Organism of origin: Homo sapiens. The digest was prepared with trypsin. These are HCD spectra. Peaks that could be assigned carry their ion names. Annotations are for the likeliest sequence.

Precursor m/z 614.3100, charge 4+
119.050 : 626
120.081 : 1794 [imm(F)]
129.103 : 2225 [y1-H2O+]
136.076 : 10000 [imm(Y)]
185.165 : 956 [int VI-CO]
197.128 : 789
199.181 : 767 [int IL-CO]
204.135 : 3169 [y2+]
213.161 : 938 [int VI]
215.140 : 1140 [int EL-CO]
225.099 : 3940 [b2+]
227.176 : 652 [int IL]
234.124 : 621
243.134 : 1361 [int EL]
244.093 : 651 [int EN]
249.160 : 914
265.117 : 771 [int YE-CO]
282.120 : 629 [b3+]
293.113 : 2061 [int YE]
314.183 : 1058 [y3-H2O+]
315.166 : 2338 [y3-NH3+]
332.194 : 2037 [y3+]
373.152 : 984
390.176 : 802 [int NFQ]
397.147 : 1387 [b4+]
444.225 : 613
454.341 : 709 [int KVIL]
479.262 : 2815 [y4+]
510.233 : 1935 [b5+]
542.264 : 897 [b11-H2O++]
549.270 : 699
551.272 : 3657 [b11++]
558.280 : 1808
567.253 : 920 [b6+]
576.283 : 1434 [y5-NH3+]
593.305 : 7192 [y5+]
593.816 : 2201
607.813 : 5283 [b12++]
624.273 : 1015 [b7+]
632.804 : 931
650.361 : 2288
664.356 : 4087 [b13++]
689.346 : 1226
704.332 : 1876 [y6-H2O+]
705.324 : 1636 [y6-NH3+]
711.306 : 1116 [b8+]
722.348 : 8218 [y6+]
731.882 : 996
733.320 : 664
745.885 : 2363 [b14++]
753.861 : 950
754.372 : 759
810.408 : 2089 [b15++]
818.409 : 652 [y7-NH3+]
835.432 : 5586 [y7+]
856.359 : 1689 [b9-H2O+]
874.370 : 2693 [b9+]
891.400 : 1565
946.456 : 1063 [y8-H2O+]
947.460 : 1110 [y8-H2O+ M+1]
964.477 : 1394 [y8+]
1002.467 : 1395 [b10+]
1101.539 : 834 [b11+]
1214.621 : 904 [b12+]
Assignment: SHGDLGGSYKVILYELENFQGK [90%]
Modifications: none
Formula: C111H168N28O35
Calculated mass: 2453.2227 Da
Precursor error: -4.8 ppm
Bond coverage: 19 of 21
Measured neutral mass: 2453.211 Da